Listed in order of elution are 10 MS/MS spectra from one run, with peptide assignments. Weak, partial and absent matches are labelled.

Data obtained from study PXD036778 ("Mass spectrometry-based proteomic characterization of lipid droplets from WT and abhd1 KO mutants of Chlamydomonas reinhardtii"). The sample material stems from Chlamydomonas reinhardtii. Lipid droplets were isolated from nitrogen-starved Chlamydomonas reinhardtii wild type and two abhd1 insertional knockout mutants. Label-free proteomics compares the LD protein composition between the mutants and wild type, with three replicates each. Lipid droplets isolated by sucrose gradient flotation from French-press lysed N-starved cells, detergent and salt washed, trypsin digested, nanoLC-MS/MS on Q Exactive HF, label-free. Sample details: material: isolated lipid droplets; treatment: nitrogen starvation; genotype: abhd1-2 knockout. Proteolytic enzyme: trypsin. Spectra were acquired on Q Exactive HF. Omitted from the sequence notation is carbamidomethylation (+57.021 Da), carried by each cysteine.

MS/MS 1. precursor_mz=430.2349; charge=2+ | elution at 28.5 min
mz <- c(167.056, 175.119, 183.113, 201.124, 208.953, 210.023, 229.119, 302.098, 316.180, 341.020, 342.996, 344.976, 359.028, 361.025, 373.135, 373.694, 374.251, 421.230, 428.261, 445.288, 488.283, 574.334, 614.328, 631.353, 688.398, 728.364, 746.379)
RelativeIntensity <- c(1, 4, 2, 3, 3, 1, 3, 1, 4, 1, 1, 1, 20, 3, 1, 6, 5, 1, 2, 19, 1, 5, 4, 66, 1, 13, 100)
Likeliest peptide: IDGEAAKR (high)
Theoretical neutral mass: 858.4559 Da; Cleavages seen: 6 of 7; Taxon: Chlamydomonas reinhardtii
Marked peaks: 175.119 (y(1)), 374.251 (y(3)), 445.288 (y(4)), 574.334 (y(5)), 631.353 (y(6)), 316.180 (y(6)(2+)), 746.379 (y(7)), 373.694 (y(7)(2+)), 229.119 (b(2)), 428.261 (y(4)-NH3), 614.328 (y(6)-NH3), 728.364 (y(7)-H2O), 201.124 (a(2)), 421.230 (parent-H2O(2+)), 302.098 (internal-DGE), 373.135 (internal-DGEA)

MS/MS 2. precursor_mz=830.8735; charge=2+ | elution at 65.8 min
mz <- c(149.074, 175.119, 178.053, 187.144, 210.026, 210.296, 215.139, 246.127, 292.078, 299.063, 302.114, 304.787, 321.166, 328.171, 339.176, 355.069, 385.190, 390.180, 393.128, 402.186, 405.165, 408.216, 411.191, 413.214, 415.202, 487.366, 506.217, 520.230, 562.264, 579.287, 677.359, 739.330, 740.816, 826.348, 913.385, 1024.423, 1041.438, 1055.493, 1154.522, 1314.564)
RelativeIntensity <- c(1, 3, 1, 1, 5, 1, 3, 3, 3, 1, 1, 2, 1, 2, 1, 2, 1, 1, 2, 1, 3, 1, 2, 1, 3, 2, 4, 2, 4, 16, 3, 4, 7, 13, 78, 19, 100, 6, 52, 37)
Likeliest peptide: LTMCIQSSCPSGYR with an M+1 precursor (high)
Theoretical neutral mass: 1658.7215 Da; Cleavages seen: 9 of 13; Taxon: Chlamydomonas reinhardtii
Marked peaks: 175.119 (y(1)), 579.287 (y(5)), 739.330 (y(6)), 826.348 (y(7)), 913.385 (y(8)), 1041.438 (y(9)), 1154.522 (y(10)), 1314.564 (y(11)), 215.139 (b(2)), 506.217 (b(4)), 562.264 (y(5)-NH3), 405.165 (y(7)-NH3(2+)), 1024.423 (y(9)-NH3), 328.171 (b(3)-H2O), 187.144 (a(2)), 292.078 (internal-MC), 393.128 (internal-TMC)

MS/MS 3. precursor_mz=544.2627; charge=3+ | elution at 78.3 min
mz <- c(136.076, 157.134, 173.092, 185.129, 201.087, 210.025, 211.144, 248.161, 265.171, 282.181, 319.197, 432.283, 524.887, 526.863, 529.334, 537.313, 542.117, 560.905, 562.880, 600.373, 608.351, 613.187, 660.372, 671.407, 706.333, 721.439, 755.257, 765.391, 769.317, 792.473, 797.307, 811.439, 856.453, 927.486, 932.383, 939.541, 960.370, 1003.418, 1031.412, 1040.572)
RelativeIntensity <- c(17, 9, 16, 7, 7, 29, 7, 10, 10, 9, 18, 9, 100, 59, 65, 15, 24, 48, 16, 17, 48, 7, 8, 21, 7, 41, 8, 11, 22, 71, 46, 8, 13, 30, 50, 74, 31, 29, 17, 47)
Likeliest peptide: AEETCLAYAAPLATK with a sodium ion in place of a proton (+21.982 Da) (unlocalised) (fairly high)
Taxon: Chlamydomonas reinhardtii
Marked peaks: 248.161 (y(2)), 319.197 (y(3)), 432.283 (y(4)), 529.334 (y(5)), 265.171 (y(5)(2+)), 600.373 (y(6)), 671.407 (y(7)), 201.087 (b(2)), 613.187 (b(5)), 797.307 (b(7)), 960.370 (b(8)), 1031.412 (b(9)), 173.092 (a(2)), 769.317 (a(7)), 932.383 (a(8)), 1003.418 (a(9)), 282.181 (internal-APL), 136.076 (immonium Y)

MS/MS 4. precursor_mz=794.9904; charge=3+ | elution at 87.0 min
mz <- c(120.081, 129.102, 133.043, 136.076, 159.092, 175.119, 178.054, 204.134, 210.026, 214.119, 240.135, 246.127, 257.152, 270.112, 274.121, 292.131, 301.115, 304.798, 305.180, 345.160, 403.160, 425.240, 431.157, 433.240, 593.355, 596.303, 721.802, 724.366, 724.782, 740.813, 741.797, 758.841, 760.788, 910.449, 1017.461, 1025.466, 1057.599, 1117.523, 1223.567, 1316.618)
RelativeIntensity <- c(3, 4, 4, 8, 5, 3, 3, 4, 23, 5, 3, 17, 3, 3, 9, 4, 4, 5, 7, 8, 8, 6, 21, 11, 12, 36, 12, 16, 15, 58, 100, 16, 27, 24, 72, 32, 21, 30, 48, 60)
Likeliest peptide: QGDFCYNNCPTDWQYGATGK with an M+1 precursor (fairly high)
Theoretical neutral mass: 2380.9477 Da; Cleavages seen: 9 of 19; Taxon: Chlamydomonas reinhardtii
Marked peaks: 204.134 (y(2)), 305.180 (y(3)), 433.240 (y(5)), 596.303 (y(6)), 724.366 (y(7)), 910.449 (y(8)), 1025.466 (y(9)), 1223.567 (y(11)), 301.115 (b(3)), 129.102 (y(1)-H2O), 740.813 (y(13)-NH3(2+)), 431.157 (b(4)-NH3), 292.131 (internal-YGA), 403.160 (internal-TDW), 120.081 (immonium F), 133.043 (immonium C(cam)), 136.076 (immonium Y), 159.092 (immonium W)

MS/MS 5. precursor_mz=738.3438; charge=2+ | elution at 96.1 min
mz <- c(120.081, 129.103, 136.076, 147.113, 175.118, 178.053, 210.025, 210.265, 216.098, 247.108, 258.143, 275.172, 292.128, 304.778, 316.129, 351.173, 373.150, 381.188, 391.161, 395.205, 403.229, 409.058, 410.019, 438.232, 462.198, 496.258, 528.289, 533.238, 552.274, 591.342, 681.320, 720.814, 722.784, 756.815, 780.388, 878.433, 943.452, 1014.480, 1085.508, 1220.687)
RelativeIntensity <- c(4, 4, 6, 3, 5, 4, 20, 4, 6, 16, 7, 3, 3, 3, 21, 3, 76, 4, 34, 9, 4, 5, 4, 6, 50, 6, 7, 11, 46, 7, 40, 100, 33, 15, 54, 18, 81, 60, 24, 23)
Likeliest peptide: (+27.99)-FASGAAYVEGGYQK (fairly high)
Theoretical neutral mass: 1474.6729 Da; Cleavages seen: 10 of 13; Taxon: Chlamydomonas reinhardtii
Marked peaks: 147.113 (y(1)), 275.172 (y(2)), 438.232 (y(3)), 552.274 (y(5)), 681.320 (y(6)), 780.388 (y(7)), 943.452 (y(8)), 1014.480 (y(9)), 247.108 (b(2)), 391.161 (b(4)), 462.198 (b(5)), 533.238 (b(6)), 129.103 (y(1)-H2O), 258.143 (y(2)-NH3), 316.129 (b(3)-H2O), 373.150 (b(4)-H2O), 216.098 (internal-ASG), 292.128 (internal-YQ), 120.081 (immonium F), 136.076 (immonium Y)

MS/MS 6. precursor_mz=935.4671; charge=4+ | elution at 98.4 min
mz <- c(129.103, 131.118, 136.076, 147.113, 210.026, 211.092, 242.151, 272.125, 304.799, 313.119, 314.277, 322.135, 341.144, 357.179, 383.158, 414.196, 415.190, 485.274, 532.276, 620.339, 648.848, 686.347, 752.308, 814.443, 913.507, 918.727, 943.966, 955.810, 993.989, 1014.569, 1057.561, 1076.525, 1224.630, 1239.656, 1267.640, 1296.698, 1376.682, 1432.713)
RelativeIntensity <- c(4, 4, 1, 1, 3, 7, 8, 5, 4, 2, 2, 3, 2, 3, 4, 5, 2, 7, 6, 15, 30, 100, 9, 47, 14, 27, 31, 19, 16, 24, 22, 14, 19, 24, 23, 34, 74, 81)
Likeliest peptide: IQDGVFDVSNESYGIKVGYGAGNAGPQTVKPGEGGAAK with an M+1 precursor (fairly high)
Theoretical neutral mass: 3736.8333 Da; Cleavages seen: 15 of 37; Taxon: Chlamydomonas reinhardtii
Marked peaks: 147.113 (y(1)), 532.276 (y(6)), 686.347 (y(8)), 814.443 (y(9)), 913.507 (y(10)), 1014.569 (y(11)), 1239.656 (y(13)), 620.339 (y(13)(2+)), 1296.698 (y(14)), 648.848 (y(14)(2+)), 943.966 (y(21)(2+)), 1057.561 (y(23)(2+)), 1267.640 (y(27)(2+)), 1432.713 (y(30)(2+)), 242.151 (b(2)), 357.179 (b(3)), 414.196 (b(4)), 129.103 (y(1)-H2O), 272.125 (internal-DGV), 341.144 (internal-PGEG), 136.076 (immonium Y)

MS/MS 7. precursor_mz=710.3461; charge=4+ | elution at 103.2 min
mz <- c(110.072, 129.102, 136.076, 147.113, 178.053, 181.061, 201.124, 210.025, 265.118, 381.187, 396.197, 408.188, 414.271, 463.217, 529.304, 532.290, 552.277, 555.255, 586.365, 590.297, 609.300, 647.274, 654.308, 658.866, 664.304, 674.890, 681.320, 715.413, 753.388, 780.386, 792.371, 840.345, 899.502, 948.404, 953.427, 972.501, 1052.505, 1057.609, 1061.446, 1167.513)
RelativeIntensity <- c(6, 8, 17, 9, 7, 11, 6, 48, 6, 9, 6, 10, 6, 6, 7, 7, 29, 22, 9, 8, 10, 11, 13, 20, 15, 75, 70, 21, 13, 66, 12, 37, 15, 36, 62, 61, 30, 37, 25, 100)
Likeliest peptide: (+27.99)-HLEFVHTYAHKFASGAAYVEGGYQK (very low)
Marked peaks: 147.113 (y(1)), 552.277 (y(5)), 681.320 (y(6)), 780.386 (y(7)), 408.188 (b(3)), 555.255 (b(4)), 396.197 (b(6)(2+)), 129.102 (y(1)-H2O), 463.217 (internal-AYVE), 110.072 (immonium H), 136.076 (immonium Y)

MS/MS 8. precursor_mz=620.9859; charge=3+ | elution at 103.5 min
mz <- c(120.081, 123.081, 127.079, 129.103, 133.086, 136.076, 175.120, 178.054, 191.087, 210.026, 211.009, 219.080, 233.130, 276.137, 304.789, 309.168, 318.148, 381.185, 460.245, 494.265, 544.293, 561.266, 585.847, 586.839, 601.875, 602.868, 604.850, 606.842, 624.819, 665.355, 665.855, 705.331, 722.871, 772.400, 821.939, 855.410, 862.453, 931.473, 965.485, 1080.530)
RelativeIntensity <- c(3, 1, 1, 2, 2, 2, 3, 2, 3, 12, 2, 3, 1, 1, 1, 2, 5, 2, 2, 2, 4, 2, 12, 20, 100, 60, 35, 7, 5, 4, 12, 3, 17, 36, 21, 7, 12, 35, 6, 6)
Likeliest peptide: M(+15.99)AVVDLERPPAW(+15.99)FAAR (very low)
Marked peaks: 175.120 (y(1)), 931.473 (y(8)), 544.293 (y(9)(2+)), 665.355 (y(11)(2+)), 722.871 (y(12)(2+)), 772.400 (y(13)(2+)), 821.939 (y(14)(2+)), 219.080 (b(2)), 318.148 (b(3)), 191.087 (a(2)), 120.081 (immonium F)

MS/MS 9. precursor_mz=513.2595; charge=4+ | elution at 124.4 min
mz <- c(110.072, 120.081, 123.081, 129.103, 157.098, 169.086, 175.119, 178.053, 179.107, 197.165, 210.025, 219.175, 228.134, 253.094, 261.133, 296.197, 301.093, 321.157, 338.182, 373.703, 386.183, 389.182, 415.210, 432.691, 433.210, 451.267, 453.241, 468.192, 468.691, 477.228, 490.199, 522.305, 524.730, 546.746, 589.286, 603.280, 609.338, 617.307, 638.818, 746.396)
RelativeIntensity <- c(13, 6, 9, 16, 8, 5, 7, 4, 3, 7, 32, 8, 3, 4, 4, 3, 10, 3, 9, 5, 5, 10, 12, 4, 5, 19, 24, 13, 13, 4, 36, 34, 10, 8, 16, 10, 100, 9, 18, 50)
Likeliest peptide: GVAAFTAAHDLLVHSALYR with a calcium ion in place of two protons (+37.947 Da); the site is not settled (fairly high)
Taxon: Chlamydomonas reinhardtii
Marked peaks: 175.119 (y(1)), 338.182 (y(2)), 451.267 (y(3)), 522.305 (y(4)), 609.338 (y(5)), 746.396 (y(6)), 373.703 (y(6)(2+)), 157.098 (b(2)), 228.134 (b(3)), 490.199 (b(10)(2+)), 546.746 (b(11)(2+)), 603.280 (b(12)(2+)), 321.157 (y(2)-NH3), 129.103 (a(2)), 110.072 (immonium H), 120.081 (immonium F)

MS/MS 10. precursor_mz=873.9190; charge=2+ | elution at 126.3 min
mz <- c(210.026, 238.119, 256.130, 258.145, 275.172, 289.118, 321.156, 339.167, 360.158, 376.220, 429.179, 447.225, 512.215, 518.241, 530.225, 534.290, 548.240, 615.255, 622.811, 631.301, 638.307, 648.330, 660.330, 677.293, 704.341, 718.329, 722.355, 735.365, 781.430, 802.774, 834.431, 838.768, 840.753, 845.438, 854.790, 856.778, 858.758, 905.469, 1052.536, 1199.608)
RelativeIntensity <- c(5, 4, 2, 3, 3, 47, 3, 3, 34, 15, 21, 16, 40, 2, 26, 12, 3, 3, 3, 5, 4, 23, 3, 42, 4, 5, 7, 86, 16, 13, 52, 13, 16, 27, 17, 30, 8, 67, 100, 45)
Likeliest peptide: (+27.99)-YPASTFFAVSNSATQK (fairly high)
Theoretical neutral mass: 1745.8261 Da; Cleavages seen: 11 of 15; Taxon: Chlamydomonas reinhardtii
Marked peaks: 275.172 (y(2)), 376.220 (y(3)), 534.290 (y(5)), 648.330 (y(6)), 735.365 (y(7)), 834.431 (y(8)), 905.469 (y(9)), 1052.536 (y(10)), 1199.608 (y(11)), 289.118 (b(2)), 360.158 (b(3)), 548.240 (b(5)), 258.145 (y(2)-NH3), 631.301 (y(6)-NH3), 718.329 (y(7)-NH3), 429.179 (b(4)-H2O), 530.225 (b(5)-H2O), 677.293 (b(6)-H2O), 238.119 (internal-PAS-H2O), 256.130 (internal-PAS)